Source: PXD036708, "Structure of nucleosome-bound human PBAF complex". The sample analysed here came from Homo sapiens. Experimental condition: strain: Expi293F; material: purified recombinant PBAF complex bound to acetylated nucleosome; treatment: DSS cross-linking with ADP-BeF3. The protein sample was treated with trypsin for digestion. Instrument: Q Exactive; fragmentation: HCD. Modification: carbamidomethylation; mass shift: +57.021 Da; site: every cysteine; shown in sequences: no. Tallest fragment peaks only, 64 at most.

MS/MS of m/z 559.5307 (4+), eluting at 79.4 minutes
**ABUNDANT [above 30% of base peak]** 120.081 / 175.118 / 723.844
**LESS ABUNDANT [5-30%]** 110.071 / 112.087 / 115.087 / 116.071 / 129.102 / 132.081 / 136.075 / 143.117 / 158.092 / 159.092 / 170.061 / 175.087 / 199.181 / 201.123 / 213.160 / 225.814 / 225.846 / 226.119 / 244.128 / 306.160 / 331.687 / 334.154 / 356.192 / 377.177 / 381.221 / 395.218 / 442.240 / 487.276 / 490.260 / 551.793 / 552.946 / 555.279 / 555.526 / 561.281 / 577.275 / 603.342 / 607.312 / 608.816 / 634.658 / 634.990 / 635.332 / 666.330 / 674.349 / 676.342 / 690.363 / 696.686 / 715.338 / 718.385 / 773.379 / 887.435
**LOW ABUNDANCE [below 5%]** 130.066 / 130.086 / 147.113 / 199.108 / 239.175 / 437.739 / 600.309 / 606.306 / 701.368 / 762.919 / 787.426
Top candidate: FWKDIVDDNEVRDLISDR, 0.99
PTMs: none
Formula: C98H151N27O33
Monoisotopic mass: 2234.0968 Da
Precursor mass error: -1.4 ppm
Bonds covered: 15 of 17
Protein: AT-rich interactive domain-containing protein 2 (ARID2, Q68CP9)
Organism: Homo sapiens
Observed mass: 2234.094 Da
Residues whose order the peaks leave open: R12-D13, S16-D17
Ion assignments:
- 175.118: y1
- 377.177: y3
- 490.260: y4
- 603.342: y5
- 437.739: y7++
- 487.276: y8++
- 551.793: y9++
- 608.816: y10++
- 666.330: y11++
- 723.844: y12++
- 773.379: y13++
- 887.435: y15++
- 634.658: y16+++
- 696.686: y17+++
- 334.154: b2
- 577.275: b4
- 690.363: b5
- 395.218: b6++
- 158.092: y1-NH3
- 600.309: y10-NH3++
- 715.338: y12-NH3++
- 306.160: a2
- 555.279: parent-NH3++++
- 201.123: int IS
- 213.160: int IV
- 244.128: int KD
- 112.087: imm R-NH3
- 120.081: imm F
- 159.092: imm W
- 555.526: parent-NH3++++ isotope
- 634.990: y16+++ isotope